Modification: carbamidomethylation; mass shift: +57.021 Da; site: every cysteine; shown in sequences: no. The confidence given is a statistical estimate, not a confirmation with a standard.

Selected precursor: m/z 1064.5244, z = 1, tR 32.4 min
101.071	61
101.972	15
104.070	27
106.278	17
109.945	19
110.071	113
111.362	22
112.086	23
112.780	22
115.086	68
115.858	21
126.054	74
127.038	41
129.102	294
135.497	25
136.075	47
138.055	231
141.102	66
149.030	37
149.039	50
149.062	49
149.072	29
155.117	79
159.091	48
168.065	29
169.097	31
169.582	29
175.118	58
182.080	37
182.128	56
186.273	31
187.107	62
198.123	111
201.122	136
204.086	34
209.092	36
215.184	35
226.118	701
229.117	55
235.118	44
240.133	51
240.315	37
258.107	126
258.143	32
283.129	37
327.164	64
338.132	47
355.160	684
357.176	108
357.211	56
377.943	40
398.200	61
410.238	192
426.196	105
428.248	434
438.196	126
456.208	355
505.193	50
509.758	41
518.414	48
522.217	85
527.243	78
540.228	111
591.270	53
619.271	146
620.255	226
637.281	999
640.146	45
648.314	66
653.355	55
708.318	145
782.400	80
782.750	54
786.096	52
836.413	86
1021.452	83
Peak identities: 182.080: y1 +Y, 283.129: y2 +T, 540.228: y4 +QE, 637.281: y5 +P, 708.318: y6 +A, 836.413: y7 +K, 229.117: b2 +VE, 357.211: b3 +K, 428.248: b4 +A, 653.355: b6 +PQ, 782.400: b7 +E, 522.217: y4-H2O, 619.271: y5-H2O, 620.255: y5-NH3, 410.238: b4-H2O, 201.122: a2, 355.160: internal PQE, 426.196: internal APQE, 456.208: internal PQET, 101.071: Q immonium, 136.075: Y immonium
What it could be:
- VEKAPQETY, probability 99%
Chemical formula: C47H73N11O17
Calculated monoisotopic mass: 1063.5186 Da
Matched intensity: 51%
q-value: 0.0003
Neutral mass: 1063.517 Da
Order taken from the database: V1-E2

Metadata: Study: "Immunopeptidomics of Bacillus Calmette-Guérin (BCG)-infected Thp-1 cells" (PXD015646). The study looks for mycobacterial peptides presented by HLA molecules on THP-1 macrophages infected with BCG, to find new tuberculosis vaccine antigens. HLA class I (W6/32) peptides were eluted from infected cells under several conditions (live or heat-killed BCG, with or without IFN-gamma plus anti-IL10, harvested at 1 or 7 days). Each sample was split into two HPLC fraction pools. Conditions of this sample: organism: Homo sapiens infected with Mycobacterium bovis BCG; strain: THP-1; material: macrophage-like cells (PMA-differentiated); treatment: infection with BCG-GFP; extract: HLA class I-bound peptides (W6/32 immunoprecipitation); fraction: pooled odd HPLC fractions. No protease was used to prepare these peptides. The instrument was Orbitrap Fusion Lumos.